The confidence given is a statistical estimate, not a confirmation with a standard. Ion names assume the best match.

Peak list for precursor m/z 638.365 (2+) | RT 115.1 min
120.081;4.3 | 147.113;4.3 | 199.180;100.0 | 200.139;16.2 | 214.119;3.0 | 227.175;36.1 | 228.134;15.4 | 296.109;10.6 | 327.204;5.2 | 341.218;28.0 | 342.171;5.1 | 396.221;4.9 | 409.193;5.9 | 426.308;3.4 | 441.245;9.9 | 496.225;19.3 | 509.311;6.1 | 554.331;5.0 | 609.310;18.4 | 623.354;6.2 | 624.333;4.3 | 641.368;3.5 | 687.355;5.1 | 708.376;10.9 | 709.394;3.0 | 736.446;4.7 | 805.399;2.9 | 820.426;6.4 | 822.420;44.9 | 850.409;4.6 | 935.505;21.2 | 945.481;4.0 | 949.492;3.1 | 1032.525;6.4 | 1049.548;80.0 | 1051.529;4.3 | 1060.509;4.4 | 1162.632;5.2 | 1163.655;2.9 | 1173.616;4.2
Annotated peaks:
147.113 → y1+
199.180 → a2+
200.139 → internal IN-CO
214.119 → internal NV
227.175 → b2+
228.134 → internal IN
296.109 → y2+
327.204 → internal INV
341.218 → b3+
409.193 → y3+
441.245 → internal NINV
496.225 → y4+
609.310 → y5+
708.376 → y6+
805.399 → y7-NH3+
822.420 → y7+
935.505 → y8+
1032.525 → y9-NH3+
1049.548 → y9+
1162.632 → y10+
Proposed sequence: LININVLSIC[+45.9877]K
Estimated probability: 99%
Other candidates: none
Modifications: methylthio (MMTS) blocking on C10; Formula: C56H102N14O15S2; Theoretical neutral mass: 1274.7091 Da; Share of listed intensity explained: 83%; Bond coverage: 10 of 10; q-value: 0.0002; Taxon: Rattus norvegicus; Order not shown by the fragments: none

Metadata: Sampled organism(s): Rattus norvegicus. Sample details: strain: BXH6 recombinant inbred; material: liver; genotype: wild type. Protease for the digest: trypsin. The mass spectrometer used was Orbitrap Exploris 480, with HCD as the fragmentation method.